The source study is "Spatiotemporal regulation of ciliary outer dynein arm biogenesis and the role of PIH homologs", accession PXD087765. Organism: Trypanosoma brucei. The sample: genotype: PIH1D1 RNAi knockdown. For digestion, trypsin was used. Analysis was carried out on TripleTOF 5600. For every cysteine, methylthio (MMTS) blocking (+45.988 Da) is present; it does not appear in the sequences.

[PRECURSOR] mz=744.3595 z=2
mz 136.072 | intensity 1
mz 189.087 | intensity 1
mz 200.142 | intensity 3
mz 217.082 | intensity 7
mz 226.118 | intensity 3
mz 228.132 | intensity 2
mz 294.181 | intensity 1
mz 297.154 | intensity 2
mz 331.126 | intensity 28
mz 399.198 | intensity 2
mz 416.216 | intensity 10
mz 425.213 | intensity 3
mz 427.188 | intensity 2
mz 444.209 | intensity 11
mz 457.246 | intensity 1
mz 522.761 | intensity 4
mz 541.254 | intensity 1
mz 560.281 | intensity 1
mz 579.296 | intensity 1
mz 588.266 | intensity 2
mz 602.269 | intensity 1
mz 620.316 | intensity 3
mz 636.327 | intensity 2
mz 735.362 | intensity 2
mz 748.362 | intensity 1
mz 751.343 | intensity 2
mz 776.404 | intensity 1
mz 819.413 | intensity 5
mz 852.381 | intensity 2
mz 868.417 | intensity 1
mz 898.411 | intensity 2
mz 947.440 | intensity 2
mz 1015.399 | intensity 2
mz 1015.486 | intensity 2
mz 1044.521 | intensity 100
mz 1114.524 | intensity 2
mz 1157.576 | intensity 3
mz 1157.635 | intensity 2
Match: SENIPQAQYYFK
Chance of being right: 99%
Other possibilities: none found
Modified residues: none | Formula: C69H98N16O21 | Calculated monoisotopic mass: 1486.7092 Da | Error: -3.2 ppm | Intensity explained: 91% | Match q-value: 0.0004 | Protein: Uncharacterized protein (Tb10.406.0610, Q389U4) | Position in protein: 415-426 | Observed mass: 1486.704 Da | Order not fixed by the main ion series: S1-E2, F11-K12
Explained peaks:
294.181: y2
457.246: y3
620.316: y4
748.362: y5
819.413: y6
947.440: y7
1044.521: y8
522.761: y8^2
1157.576: y9
579.296: y9^2
636.327: y10^2
217.082: b2
331.126: b3
444.209: b4
541.254: b5
868.417: b8
427.188: b4-NH3
189.087: a2
416.216: a4
735.362: prec-H2O^2
200.142: int. NI-CO
226.118: int. PQ
228.132: int. NI
297.154: int. PQA
425.213: int. PQAQ
602.269: int. QYYF
751.343: int. PQAQYY